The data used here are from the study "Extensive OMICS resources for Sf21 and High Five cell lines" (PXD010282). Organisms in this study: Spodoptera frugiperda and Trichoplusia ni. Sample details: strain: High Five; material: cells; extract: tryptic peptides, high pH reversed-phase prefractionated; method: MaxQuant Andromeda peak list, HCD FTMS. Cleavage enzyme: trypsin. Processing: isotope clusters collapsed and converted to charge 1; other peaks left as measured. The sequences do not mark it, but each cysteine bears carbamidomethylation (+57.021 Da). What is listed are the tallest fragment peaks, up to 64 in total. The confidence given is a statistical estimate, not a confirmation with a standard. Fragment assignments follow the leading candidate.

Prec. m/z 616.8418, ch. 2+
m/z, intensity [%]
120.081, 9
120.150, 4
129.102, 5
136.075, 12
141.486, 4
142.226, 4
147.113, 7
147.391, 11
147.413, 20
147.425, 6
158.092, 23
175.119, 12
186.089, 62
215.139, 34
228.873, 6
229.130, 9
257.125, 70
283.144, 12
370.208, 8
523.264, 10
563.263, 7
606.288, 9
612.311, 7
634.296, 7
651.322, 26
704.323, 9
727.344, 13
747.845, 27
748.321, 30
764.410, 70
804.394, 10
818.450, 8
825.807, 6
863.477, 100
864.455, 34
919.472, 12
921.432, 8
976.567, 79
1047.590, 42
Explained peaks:
y1: 175.119
y4: 523.264
y5: 651.322
y6: 764.410
y7: 863.477
y8: 976.567
y9: 1047.590
b2: 186.089
b3: 257.125
b4: 370.208
y5-17: 634.296
a2: 158.092
a3: 229.130
imm(Y): 136.075
Top hit: NAAIVLQNAYR
Confidence in the match: 99%
Modifications: none | Chemical formula: C54H89N17O16 | Theoretical neutral mass: 1231.6673 Da | Mass error: +1.4 ppm | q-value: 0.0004 | Protein's organism: Trichoplusia ni